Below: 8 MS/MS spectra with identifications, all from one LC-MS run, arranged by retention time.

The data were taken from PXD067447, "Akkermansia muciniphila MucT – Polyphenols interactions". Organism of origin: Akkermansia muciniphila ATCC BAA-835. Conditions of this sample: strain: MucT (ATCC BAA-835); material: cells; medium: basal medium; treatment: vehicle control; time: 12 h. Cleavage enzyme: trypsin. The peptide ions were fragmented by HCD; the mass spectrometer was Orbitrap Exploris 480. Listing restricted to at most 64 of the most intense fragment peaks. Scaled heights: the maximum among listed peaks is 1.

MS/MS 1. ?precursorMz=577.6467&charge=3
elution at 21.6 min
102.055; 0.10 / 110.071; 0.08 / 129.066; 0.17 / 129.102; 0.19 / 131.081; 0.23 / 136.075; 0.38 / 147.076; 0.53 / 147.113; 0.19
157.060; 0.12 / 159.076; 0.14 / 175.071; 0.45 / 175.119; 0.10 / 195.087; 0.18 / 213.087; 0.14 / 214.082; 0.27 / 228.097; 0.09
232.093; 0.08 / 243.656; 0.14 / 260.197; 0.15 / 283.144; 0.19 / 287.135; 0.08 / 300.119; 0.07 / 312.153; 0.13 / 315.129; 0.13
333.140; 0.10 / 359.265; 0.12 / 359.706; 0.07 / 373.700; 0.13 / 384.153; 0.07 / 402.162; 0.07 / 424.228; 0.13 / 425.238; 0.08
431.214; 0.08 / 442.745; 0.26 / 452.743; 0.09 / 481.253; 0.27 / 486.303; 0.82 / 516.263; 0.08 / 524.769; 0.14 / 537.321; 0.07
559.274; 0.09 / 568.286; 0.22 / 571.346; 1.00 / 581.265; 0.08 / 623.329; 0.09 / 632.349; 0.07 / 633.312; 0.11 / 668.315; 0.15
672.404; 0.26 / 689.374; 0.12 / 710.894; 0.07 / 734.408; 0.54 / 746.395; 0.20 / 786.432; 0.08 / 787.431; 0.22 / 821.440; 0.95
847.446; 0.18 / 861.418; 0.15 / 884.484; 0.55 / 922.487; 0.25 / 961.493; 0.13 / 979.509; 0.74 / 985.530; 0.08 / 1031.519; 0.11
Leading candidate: YFKGHLTPDSVPLTR
Estimated probability: 99%
Could also be: -
Peak assignments:
102.055; 0.10 ? / 110.071; 0.08 imm. H / 129.066; 0.17 ? / 129.102; 0.19 ? / 131.081; 0.23 ? / 136.075; 0.38 imm. Y / 147.076; 0.53 ? / 147.113; 0.19 ?
157.060; 0.12 ? / 159.076; 0.14 ? / 175.071; 0.45 ? / 175.119; 0.10 y1+ / 195.087; 0.18 ? / 213.087; 0.14 ? / 214.082; 0.27 ? / 228.097; 0.09 ?
232.093; 0.08 ? / 243.656; 0.14 y4++ / 260.197; 0.15 ? / 283.144; 0.19 a2+ / 287.135; 0.08 ? / 300.119; 0.07 internal-PDS / 312.153; 0.13 ? / 315.129; 0.13 ?
333.140; 0.10 ? / 359.265; 0.12 ? / 359.706; 0.07 ? / 373.700; 0.13 b6++ / 384.153; 0.07 ? / 402.162; 0.07 ? / 424.228; 0.13 b7++ / 425.238; 0.08 ?
431.214; 0.08 ? / 442.745; 0.26 y8++ / 452.743; 0.09 ? / 481.253; 0.27 ? / 486.303; 0.82 y4+ / 516.263; 0.08 ? / 524.769; 0.14 ? / 537.321; 0.07 ?
559.274; 0.09 ? / 568.286; 0.22 ? / 571.346; 1.00 ? / 581.265; 0.08 ? / 623.329; 0.09 ? / 632.349; 0.07 ? / 633.312; 0.11 b5+ / 668.315; 0.15 ?
672.404; 0.26 y6+ / 689.374; 0.12 ? / 710.894; 0.07 y13++ / 734.408; 0.54 ? / 746.395; 0.20 b6+ / 786.432; 0.08 ? / 787.431; 0.22 y7+ / 821.440; 0.95 ?
847.446; 0.18 b7+ / 861.418; 0.15 ? / 884.484; 0.55 y8+ / 922.487; 0.25 ? / 961.493; 0.13 ? / 979.509; 0.74 ? / 985.530; 0.08 y9+ / 1031.519; 0.11 ?
Likely co-fragmented peptide: SSGTSYPDVLK/2 at m/z 577.29, with 147.11 is y1+ | 175.07 is b2+ | 232.09 is b3+ | 260.20 is y2+ | 333.14 is b4+ | 359.27 is y3+ | 571.35 is y5+ | 734.41 is y6+ | 821.44 is y7+ | 922.49 is y8+ | 979.51 is y9+

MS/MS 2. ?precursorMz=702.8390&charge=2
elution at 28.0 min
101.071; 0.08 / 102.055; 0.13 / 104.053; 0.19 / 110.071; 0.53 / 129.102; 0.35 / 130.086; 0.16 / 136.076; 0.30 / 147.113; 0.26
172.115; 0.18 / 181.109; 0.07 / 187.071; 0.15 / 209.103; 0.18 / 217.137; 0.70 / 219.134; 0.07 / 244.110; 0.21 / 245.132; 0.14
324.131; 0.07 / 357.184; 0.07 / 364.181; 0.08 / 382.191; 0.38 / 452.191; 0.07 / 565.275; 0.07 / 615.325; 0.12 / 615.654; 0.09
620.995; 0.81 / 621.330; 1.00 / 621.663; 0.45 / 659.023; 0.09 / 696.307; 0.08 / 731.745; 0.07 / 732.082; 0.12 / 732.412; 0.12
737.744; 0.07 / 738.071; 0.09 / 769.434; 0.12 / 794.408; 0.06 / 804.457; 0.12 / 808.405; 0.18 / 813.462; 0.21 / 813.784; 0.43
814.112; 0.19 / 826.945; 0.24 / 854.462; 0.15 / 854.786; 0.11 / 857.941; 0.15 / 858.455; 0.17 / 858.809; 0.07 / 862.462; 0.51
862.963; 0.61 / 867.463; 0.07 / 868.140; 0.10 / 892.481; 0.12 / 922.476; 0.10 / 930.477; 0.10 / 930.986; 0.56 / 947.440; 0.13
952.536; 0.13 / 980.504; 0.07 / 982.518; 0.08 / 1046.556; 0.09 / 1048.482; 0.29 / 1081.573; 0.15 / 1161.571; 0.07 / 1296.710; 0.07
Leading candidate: GWITNNQIEACR
Estimated probability: 90%
Could also be: -
Peak assignments:
101.071; 0.08 imm. Q / 102.055; 0.13 imm. E / 104.053; 0.19 ? / 110.071; 0.53 ? / 129.102; 0.35 ? / 130.086; 0.16 ? / 136.076; 0.30 ? / 147.113; 0.26 ?
172.115; 0.18 ? / 181.109; 0.07 ? / 187.071; 0.15 ? / 209.103; 0.18 ? / 217.137; 0.70 ? / 219.134; 0.07 ? / 244.110; 0.21 b2+ / 245.132; 0.14 ?
324.131; 0.07 ? / 357.184; 0.07 ? / 364.181; 0.08 ? / 382.191; 0.38 ? / 452.191; 0.07 ? / 565.275; 0.07 ? / 615.325; 0.12 ? / 615.654; 0.09 ?
620.995; 0.81 ? / 621.330; 1.00 ? / 621.663; 0.45 ? / 659.023; 0.09 ? / 696.307; 0.08 ? / 731.745; 0.07 ? / 732.082; 0.12 ? / 732.412; 0.12 ?
737.744; 0.07 ? / 738.071; 0.09 ? / 769.434; 0.12 ? / 794.408; 0.06 ? / 804.457; 0.12 ? / 808.405; 0.18 ? / 813.462; 0.21 ? / 813.784; 0.43 ?
814.112; 0.19 ? / 826.945; 0.24 ? / 854.462; 0.15 ? / 854.786; 0.11 ? / 857.941; 0.15 ? / 858.455; 0.17 ? / 858.809; 0.07 ? / 862.462; 0.51 ?
862.963; 0.61 ? / 867.463; 0.07 ? / 868.140; 0.10 ? / 892.481; 0.12 ? / 922.476; 0.10 ? / 930.477; 0.10 ? / 930.986; 0.56 ? / 947.440; 0.13 y8+
952.536; 0.13 ? / 980.504; 0.07 ? / 982.518; 0.08 ? / 1046.556; 0.09 ? / 1048.482; 0.29 y9+ / 1081.573; 0.15 ? / 1161.571; 0.07 y10+ / 1296.710; 0.07 ?
Likely co-fragmented peptide: MIHADQLSKEFGRFQAVK/3 at m/z 702.37, with 147.11 is y1+ | 245.13 is b2+ | 382.19 is b3+ | 952.54 is y8+ | 1081.57 is y9+ | 1296.71 is y11+

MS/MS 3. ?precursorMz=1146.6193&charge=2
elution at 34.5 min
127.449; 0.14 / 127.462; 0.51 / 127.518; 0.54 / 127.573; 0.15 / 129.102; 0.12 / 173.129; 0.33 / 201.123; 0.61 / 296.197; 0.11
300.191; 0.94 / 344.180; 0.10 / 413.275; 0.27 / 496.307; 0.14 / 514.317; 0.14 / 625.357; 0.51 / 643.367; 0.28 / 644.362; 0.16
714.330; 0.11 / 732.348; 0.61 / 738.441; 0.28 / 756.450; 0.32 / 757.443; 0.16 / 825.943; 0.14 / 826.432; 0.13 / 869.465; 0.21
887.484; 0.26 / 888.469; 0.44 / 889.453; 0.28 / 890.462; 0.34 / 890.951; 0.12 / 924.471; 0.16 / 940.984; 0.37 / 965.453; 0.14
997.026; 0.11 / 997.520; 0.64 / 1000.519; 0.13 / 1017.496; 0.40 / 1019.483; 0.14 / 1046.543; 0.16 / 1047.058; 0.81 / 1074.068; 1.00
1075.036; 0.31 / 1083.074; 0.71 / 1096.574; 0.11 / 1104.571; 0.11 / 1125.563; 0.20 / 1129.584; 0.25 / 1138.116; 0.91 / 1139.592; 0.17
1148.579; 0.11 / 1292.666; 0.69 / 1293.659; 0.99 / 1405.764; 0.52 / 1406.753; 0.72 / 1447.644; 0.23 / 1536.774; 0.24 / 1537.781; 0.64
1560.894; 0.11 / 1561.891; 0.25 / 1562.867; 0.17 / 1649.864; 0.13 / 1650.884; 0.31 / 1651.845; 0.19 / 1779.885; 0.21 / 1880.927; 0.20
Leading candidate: TVVLTELMIFKERPGAASSDK
Estimated probability: 99%
Could also be: -
Peak assignments:
127.449; 0.14 ? / 127.462; 0.51 ? / 127.518; 0.54 ? / 127.573; 0.15 ? / 129.102; 0.12 y1-H2O+ / 173.129; 0.33 a2+ / 201.123; 0.61 b2+ / 296.197; 0.11 ?
300.191; 0.94 b3+ / 344.180; 0.10 internal-LTE / 413.275; 0.27 b4+ / 496.307; 0.14 b5-H2O+ / 514.317; 0.14 b5+ / 625.357; 0.51 b6-H2O+ / 643.367; 0.28 b6+ / 644.362; 0.16 ?
714.330; 0.11 y8-H2O+ / 732.348; 0.61 y8+ / 738.441; 0.28 b7-H2O+ / 756.450; 0.32 b7+ / 757.443; 0.16 ? / 825.943; 0.14 ? / 826.432; 0.13 ? / 869.465; 0.21 b8-H2O+
887.484; 0.26 b8+ / 888.469; 0.44 y9+ / 889.453; 0.28 ? / 890.462; 0.34 ? / 890.951; 0.12 ? / 924.471; 0.16 ? / 940.984; 0.37 ? / 965.453; 0.14 ?
997.026; 0.11 y18++ / 997.520; 0.64 ? / 1000.519; 0.13 ? / 1017.496; 0.40 y10+ / 1019.483; 0.14 ? / 1046.543; 0.16 y19++ / 1047.058; 0.81 ? / 1074.068; 1.00 ?
1075.036; 0.31 ? / 1083.074; 0.71 ? / 1096.574; 0.11 ? / 1104.571; 0.11 ? / 1125.563; 0.20 ? / 1129.584; 0.25 ? / 1138.116; 0.91 p-NH3++ / 1139.592; 0.17 ?
1148.579; 0.11 ? / 1292.666; 0.69 y12+ / 1293.659; 0.99 y12+ isotope / 1405.764; 0.52 y13+ / 1406.753; 0.72 ? / 1447.644; 0.23 ? / 1536.774; 0.24 y14+ / 1537.781; 0.64 ?
1560.894; 0.11 b13+ / 1561.891; 0.25 ? / 1562.867; 0.17 ? / 1649.864; 0.13 y15+ / 1650.884; 0.31 ? / 1651.845; 0.19 ? / 1779.885; 0.21 ? / 1880.927; 0.20 ?

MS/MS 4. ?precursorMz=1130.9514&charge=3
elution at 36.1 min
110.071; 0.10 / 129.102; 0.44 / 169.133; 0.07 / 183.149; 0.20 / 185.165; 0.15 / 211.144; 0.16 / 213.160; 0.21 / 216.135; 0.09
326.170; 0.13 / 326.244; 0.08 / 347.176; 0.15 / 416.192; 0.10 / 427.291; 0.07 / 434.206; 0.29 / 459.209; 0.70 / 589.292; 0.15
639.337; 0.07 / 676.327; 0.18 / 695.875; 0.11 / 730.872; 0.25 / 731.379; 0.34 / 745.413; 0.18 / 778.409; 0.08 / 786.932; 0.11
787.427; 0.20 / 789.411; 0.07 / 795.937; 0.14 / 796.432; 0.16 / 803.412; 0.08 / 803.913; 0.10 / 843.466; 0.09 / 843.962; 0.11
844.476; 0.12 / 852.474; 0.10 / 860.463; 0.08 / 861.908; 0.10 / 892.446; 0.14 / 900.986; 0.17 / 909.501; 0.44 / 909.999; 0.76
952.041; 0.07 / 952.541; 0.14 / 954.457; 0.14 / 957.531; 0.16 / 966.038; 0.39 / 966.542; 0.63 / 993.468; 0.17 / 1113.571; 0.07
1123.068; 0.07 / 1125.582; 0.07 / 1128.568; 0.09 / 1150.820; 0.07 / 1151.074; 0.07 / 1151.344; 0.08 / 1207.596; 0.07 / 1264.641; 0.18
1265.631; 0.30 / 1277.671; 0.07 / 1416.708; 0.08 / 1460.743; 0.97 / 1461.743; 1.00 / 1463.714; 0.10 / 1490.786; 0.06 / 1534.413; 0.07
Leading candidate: LVLTGADKHNLNNVTLNIPVGTLTCISGPSGSGK
Estimated probability: 90%
Could also be: -
Peak assignments:
110.071; 0.10 imm. H / 129.102; 0.44 y1-H2O+ / 169.133; 0.07 ? / 183.149; 0.20 ? / 185.165; 0.15 a2+ / 211.144; 0.16 ? / 213.160; 0.21 b2+ / 216.135; 0.09 ?
326.170; 0.13 ? / 326.244; 0.08 b3+ / 347.176; 0.15 ? / 416.192; 0.10 ? / 427.291; 0.07 b4+ / 434.206; 0.29 ? / 459.209; 0.70 ? / 589.292; 0.15 y7+
639.337; 0.07 ? / 676.327; 0.18 y8+ / 695.875; 0.11 b13++ / 730.872; 0.25 y16++ / 731.379; 0.34 y16++ isotope / 745.413; 0.18 b14++ / 778.409; 0.08 y17-H2O++ / 786.932; 0.11 b15-H2O++
787.427; 0.20 y17++ / 789.411; 0.07 y9+ / 795.937; 0.14 b15++ / 796.432; 0.16 b15++ isotope / 803.412; 0.08 ? / 803.913; 0.10 ? / 843.466; 0.09 b16-H2O++ / 843.962; 0.11 b16-NH3++
844.476; 0.12 ? / 852.474; 0.10 b16++ / 860.463; 0.08 ? / 861.908; 0.10 ? / 892.446; 0.14 ? / 900.986; 0.17 y19++ / 909.501; 0.44 b17++ / 909.999; 0.76 b17++ isotope
952.041; 0.07 ? / 952.541; 0.14 ? / 954.457; 0.14 ? / 957.531; 0.16 b18-NH3++ / 966.038; 0.39 b18++ / 966.542; 0.63 b18++ isotope / 993.468; 0.17 y11+ / 1113.571; 0.07 ?
1123.068; 0.07 ? / 1125.582; 0.07 ? / 1128.568; 0.09 ? / 1150.820; 0.07 ? / 1151.074; 0.07 ? / 1151.344; 0.08 ? / 1207.596; 0.07 y13+ / 1264.641; 0.18 y14+
1265.631; 0.30 ? / 1277.671; 0.07 ? / 1416.708; 0.08 ? / 1460.743; 0.97 y16+ / 1461.743; 1.00 y16+ isotope / 1463.714; 0.10 ? / 1490.786; 0.06 ? / 1534.413; 0.07 ?

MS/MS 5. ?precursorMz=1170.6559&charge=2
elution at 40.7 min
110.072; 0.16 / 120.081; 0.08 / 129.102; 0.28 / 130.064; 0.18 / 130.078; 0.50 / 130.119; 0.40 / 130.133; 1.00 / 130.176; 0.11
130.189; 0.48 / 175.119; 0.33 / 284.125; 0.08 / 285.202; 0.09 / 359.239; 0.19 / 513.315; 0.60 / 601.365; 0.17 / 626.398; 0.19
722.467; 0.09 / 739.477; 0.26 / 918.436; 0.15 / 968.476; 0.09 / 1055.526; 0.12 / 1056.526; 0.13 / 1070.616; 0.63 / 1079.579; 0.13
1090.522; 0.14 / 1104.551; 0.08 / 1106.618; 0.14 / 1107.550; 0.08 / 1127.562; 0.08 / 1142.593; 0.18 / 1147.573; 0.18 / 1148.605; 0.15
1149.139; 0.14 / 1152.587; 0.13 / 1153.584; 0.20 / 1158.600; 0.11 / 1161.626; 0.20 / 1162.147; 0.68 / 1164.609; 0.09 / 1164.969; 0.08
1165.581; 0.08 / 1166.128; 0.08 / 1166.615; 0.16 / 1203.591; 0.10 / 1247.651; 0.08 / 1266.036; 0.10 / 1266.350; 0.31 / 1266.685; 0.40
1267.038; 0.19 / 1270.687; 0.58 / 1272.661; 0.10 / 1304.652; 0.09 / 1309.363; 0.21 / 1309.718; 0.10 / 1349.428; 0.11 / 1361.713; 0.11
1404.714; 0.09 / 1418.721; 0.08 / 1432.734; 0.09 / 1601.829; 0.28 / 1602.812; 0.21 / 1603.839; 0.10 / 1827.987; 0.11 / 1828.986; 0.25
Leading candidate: KRLDIIPSTMDLAGVEIELAR
Estimated probability: 90%
Could also be: -
Peak assignments:
110.072; 0.16 ? / 120.081; 0.08 ? / 129.102; 0.28 ? / 130.064; 0.18 ? / 130.078; 0.50 ? / 130.119; 0.40 ? / 130.133; 1.00 ? / 130.176; 0.11 ?
130.189; 0.48 ? / 175.119; 0.33 y1+ / 284.125; 0.08 ? / 285.202; 0.09 b2+ / 359.239; 0.19 y3+ / 513.315; 0.60 b4+ / 601.365; 0.17 y5+ / 626.398; 0.19 b5+
722.467; 0.09 b6-NH3+ / 739.477; 0.26 b6+ / 918.436; 0.15 ? / 968.476; 0.09 ? / 1055.526; 0.12 ? / 1056.526; 0.13 ? / 1070.616; 0.63 y10+ / 1079.579; 0.13 ?
1090.522; 0.14 ? / 1104.551; 0.08 ? / 1106.618; 0.14 y20++ / 1107.550; 0.08 ? / 1127.562; 0.08 ? / 1142.593; 0.18 ? / 1147.573; 0.18 ? / 1148.605; 0.15 ?
1149.139; 0.14 ? / 1152.587; 0.13 ? / 1153.584; 0.20 ? / 1158.600; 0.11 ? / 1161.626; 0.20 p-H2O++ / 1162.147; 0.68 p-NH3++ / 1164.609; 0.09 ? / 1164.969; 0.08 ?
1165.581; 0.08 ? / 1166.128; 0.08 ? / 1166.615; 0.16 ? / 1203.591; 0.10 ? / 1247.651; 0.08 ? / 1266.036; 0.10 ? / 1266.350; 0.31 ? / 1266.685; 0.40 ?
1267.038; 0.19 ? / 1270.687; 0.58 b11+ / 1272.661; 0.10 ? / 1304.652; 0.09 ? / 1309.363; 0.21 ? / 1309.718; 0.10 ? / 1349.428; 0.11 ? / 1361.713; 0.11 ?
1404.714; 0.09 ? / 1418.721; 0.08 ? / 1432.734; 0.09 ? / 1601.829; 0.28 y15+ / 1602.812; 0.21 ? / 1603.839; 0.10 ? / 1827.987; 0.11 y17+ / 1828.986; 0.25 ?

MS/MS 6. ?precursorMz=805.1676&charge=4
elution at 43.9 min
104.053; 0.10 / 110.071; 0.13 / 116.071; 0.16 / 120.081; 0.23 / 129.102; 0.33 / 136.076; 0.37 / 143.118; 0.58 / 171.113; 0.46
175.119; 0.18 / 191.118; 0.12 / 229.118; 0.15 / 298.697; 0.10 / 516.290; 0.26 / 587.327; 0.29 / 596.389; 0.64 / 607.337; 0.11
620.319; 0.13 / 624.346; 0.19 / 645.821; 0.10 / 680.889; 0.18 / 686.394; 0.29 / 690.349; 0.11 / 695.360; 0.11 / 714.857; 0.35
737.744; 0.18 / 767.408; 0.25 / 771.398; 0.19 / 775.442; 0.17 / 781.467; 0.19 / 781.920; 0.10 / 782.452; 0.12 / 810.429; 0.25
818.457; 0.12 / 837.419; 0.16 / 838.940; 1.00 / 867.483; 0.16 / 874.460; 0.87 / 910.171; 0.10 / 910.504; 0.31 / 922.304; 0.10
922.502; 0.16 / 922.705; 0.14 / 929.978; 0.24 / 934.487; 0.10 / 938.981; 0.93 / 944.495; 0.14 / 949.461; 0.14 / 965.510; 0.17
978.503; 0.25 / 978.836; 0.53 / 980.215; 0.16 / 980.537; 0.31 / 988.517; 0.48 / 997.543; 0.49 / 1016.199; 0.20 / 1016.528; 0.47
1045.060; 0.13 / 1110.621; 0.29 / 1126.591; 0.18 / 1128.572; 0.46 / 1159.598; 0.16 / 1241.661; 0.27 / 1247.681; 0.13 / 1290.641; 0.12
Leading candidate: VGIGSSVGEYPLMVTSVLPGEDGSTVVAGNAVR
Estimated probability: 90%
Could also be: -
Peak assignments:
104.053; 0.10 imm. M / 110.071; 0.13 ? / 116.071; 0.16 ? / 120.081; 0.23 ? / 129.102; 0.33 a2+ / 136.076; 0.37 imm. Y / 143.118; 0.58 ? / 171.113; 0.46 ?
175.119; 0.18 y1+ / 191.118; 0.12 ? / 229.118; 0.15 ? / 298.697; 0.10 ? / 516.290; 0.26 y5+ / 587.327; 0.29 y6+ / 596.389; 0.64 ? / 607.337; 0.11 ?
620.319; 0.13 ? / 624.346; 0.19 ? / 645.821; 0.10 ? / 680.889; 0.18 ? / 686.394; 0.29 y7+ / 690.349; 0.11 ? / 695.360; 0.11 ? / 714.857; 0.35 y15++
737.744; 0.18 ? / 767.408; 0.25 ? / 771.398; 0.19 y16++ / 775.442; 0.17 ? / 781.467; 0.19 ? / 781.920; 0.10 ? / 782.452; 0.12 ? / 810.429; 0.25 ?
818.457; 0.12 ? / 837.419; 0.16 ? / 838.940; 1.00 ? / 867.483; 0.16 ? / 874.460; 0.87 ? / 910.171; 0.10 ? / 910.504; 0.31 ? / 922.304; 0.10 ?
922.502; 0.16 ? / 922.705; 0.14 ? / 929.978; 0.24 ? / 934.487; 0.10 ? / 938.981; 0.93 ? / 944.495; 0.14 ? / 949.461; 0.14 b10+ / 965.510; 0.17 ?
978.503; 0.25 ? / 978.836; 0.53 ? / 980.215; 0.16 ? / 980.537; 0.31 ? / 988.517; 0.48 ? / 997.543; 0.49 ? / 1016.199; 0.20 ? / 1016.528; 0.47 ?
1045.060; 0.13 ? / 1110.621; 0.29 ? / 1126.591; 0.18 y23-NH3++ / 1128.572; 0.46 y12-NH3+ / 1159.598; 0.16 b12+ / 1241.661; 0.27 ? / 1247.681; 0.13 ? / 1290.641; 0.12 b13+
Likely co-fragmented peptide: AVIDQYFKYLVEAGGSDLHLSEGQPPKVR/4 at m/z 804.92, with 171.11 is b2+ | 596.39 is y5+ | 690.35 is b6+ | 781.47 is y7+ | 837.42 is b7+ | 910.50 is y8+ | 965.51 is b8+ | 997.54 is y9+ | 1110.62 is y10+ | 1241.66 is b10+ | 1247.68 is y11+

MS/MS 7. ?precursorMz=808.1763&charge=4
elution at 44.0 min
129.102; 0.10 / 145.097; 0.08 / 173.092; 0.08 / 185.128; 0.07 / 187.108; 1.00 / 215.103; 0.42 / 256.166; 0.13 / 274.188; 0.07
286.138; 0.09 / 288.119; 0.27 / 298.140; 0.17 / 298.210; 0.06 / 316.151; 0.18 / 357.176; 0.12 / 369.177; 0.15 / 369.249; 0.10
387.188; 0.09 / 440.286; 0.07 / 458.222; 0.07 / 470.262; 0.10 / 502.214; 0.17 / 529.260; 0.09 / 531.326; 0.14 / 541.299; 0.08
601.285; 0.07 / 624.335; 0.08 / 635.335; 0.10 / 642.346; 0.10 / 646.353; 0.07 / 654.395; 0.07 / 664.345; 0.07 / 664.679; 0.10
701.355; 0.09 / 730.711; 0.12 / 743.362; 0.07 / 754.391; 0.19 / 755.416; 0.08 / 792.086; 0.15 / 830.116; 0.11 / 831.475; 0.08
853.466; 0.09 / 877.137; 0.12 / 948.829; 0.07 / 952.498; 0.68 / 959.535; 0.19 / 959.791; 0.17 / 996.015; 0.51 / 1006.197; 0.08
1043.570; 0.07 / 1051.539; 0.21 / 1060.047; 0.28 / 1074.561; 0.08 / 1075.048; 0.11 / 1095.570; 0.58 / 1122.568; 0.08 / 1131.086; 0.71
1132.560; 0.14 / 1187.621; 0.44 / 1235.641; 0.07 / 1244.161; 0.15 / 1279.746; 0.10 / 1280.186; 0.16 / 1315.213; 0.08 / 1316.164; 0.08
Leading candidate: DVTADVAALLAAQSPSVQKEFEQGKDVGSIR
Estimated probability: 99%
Could also be: -
Peak assignments:
129.102; 0.10 ? / 145.097; 0.08 internal-TA-CO / 173.092; 0.08 internal-TA / 185.128; 0.07 internal-AL / 187.108; 1.00 a2+ / 215.103; 0.42 b2+ / 256.166; 0.13 internal-AAL / 274.188; 0.07 ?
286.138; 0.09 internal-ADV / 288.119; 0.27 internal-TAD / 298.140; 0.17 b3-H2O+ / 298.210; 0.06 ? / 316.151; 0.18 b3+ / 357.176; 0.12 internal-ADVA / 369.177; 0.15 b4-H2O+ / 369.249; 0.10 internal-AALL
387.188; 0.09 b4+ / 440.286; 0.07 ? / 458.222; 0.07 ? / 470.262; 0.10 ? / 502.214; 0.17 b5+ / 529.260; 0.09 ? / 531.326; 0.14 y5+ / 541.299; 0.08 ?
601.285; 0.07 b6+ / 624.335; 0.08 ? / 635.335; 0.10 y17+++ / 642.346; 0.10 ? / 646.353; 0.07 y6+ / 654.395; 0.07 ? / 664.345; 0.07 y18+++ / 664.679; 0.10 y18+++ isotope
701.355; 0.09 ? / 730.711; 0.12 y20+++ / 743.362; 0.07 b8+ / 754.391; 0.19 y21+++ / 755.416; 0.08 ? / 792.086; 0.15 y22+++ / 830.116; 0.11 ? / 831.475; 0.08 y8+
853.466; 0.09 y24+++ / 877.137; 0.12 y25+++ / 948.829; 0.07 ? / 952.498; 0.68 y17++ / 959.535; 0.19 y9+ / 959.791; 0.17 ? / 996.015; 0.51 y18++ / 1006.197; 0.08 ?
1043.570; 0.07 ? / 1051.539; 0.21 y19-NH3++ / 1060.047; 0.28 y19++ / 1074.561; 0.08 ? / 1075.048; 0.11 ? / 1095.570; 0.58 y20++ / 1122.568; 0.08 y21-NH3++ / 1131.086; 0.71 y21++
1132.560; 0.14 ? / 1187.621; 0.44 y22++ / 1235.641; 0.07 y11+ / 1244.161; 0.15 y23++ / 1279.746; 0.10 ? / 1280.186; 0.16 ? / 1315.213; 0.08 y25++ / 1316.164; 0.08 ?

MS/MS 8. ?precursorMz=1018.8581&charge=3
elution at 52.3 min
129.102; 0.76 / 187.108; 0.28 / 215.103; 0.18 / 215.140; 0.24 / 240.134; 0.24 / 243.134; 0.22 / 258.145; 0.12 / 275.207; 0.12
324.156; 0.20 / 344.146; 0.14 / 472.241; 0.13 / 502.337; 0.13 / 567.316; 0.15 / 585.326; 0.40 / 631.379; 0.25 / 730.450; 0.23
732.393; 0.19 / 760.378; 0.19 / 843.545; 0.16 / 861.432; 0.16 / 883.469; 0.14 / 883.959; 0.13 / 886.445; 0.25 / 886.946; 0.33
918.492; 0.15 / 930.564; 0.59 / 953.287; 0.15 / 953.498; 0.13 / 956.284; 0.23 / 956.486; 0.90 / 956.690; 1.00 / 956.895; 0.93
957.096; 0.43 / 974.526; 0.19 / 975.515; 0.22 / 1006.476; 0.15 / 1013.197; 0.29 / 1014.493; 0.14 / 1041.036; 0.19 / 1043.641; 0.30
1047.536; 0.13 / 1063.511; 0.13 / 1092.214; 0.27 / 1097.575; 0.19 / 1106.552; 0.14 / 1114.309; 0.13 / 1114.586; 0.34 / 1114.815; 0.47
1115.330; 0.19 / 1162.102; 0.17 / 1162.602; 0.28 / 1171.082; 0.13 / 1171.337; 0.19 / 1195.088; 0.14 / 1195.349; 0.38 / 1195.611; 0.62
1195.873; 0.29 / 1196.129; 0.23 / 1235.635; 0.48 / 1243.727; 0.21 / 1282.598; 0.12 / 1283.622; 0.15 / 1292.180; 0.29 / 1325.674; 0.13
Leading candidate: DVEKLFELMNGKDYEEALSLVENLKK
Estimated probability: 99%
Could also be: -
Peak assignments:
129.102; 0.76 y1-H2O+ / 187.108; 0.28 a2+ / 215.103; 0.18 b2+ / 215.140; 0.24 ? / 240.134; 0.24 ? / 243.134; 0.22 ? / 258.145; 0.12 ? / 275.207; 0.12 y2+
324.156; 0.20 ? / 344.146; 0.14 b3+ / 472.241; 0.13 b4+ / 502.337; 0.13 y4+ / 567.316; 0.15 b5-H2O+ / 585.326; 0.40 b5+ / 631.379; 0.25 y5+ / 730.450; 0.23 y6+
732.393; 0.19 b6+ / 760.378; 0.19 b13++ / 843.545; 0.16 ? / 861.432; 0.16 b7+ / 883.469; 0.14 ? / 883.959; 0.13 ? / 886.445; 0.25 ? / 886.946; 0.33 ?
918.492; 0.15 y16++ / 930.564; 0.59 y8+ / 953.287; 0.15 ? / 953.498; 0.13 ? / 956.284; 0.23 ? / 956.486; 0.90 ? / 956.690; 1.00 ? / 956.895; 0.93 ?
957.096; 0.43 ? / 974.526; 0.19 b8+ / 975.515; 0.22 y17++ / 1006.476; 0.15 b17++ / 1013.197; 0.29 p-NH3+++ / 1014.493; 0.14 ? / 1041.036; 0.19 y18++ / 1043.641; 0.30 y9+
1047.536; 0.13 ? / 1063.511; 0.13 ? / 1092.214; 0.27 ? / 1097.575; 0.19 y19++ / 1106.552; 0.14 ? / 1114.309; 0.13 ? / 1114.586; 0.34 ? / 1114.815; 0.47 ?
1115.330; 0.19 ? / 1162.102; 0.17 y20++ / 1162.602; 0.28 y20++ isotope / 1171.082; 0.13 ? / 1171.337; 0.19 ? / 1195.088; 0.14 ? / 1195.349; 0.38 ? / 1195.611; 0.62 ?
1195.873; 0.29 ? / 1196.129; 0.23 ? / 1235.635; 0.48 y21++ / 1243.727; 0.21 y11+ / 1282.598; 0.12 ? / 1283.622; 0.15 ? / 1292.180; 0.29 y22++ / 1325.674; 0.13 ?